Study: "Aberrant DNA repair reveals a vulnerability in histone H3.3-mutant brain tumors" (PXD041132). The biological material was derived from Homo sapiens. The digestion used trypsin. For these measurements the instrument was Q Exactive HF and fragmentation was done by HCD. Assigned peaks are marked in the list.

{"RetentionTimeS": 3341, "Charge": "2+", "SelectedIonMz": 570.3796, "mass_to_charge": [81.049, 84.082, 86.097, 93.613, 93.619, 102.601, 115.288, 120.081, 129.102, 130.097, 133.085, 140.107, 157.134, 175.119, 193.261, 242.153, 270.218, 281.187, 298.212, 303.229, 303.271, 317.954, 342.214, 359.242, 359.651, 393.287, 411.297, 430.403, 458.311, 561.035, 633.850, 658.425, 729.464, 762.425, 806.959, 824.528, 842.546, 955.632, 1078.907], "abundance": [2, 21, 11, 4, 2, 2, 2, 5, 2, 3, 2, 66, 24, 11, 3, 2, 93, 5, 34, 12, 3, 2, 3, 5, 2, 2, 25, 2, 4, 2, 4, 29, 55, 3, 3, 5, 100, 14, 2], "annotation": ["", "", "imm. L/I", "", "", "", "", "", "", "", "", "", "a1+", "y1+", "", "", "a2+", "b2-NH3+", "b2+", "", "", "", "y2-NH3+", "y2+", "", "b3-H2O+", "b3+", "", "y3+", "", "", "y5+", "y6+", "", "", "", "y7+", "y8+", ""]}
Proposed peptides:
* K(prop)LLASLVK(prop)R: highly likely
Modified residues: propionylation on K1 and propionylation on K8; Molecular formula: C53H98N14O13; Cleavages seen: 7 of 8; Protein's organism: Homo sapiens; Measured neutral mass: 1138.745 Da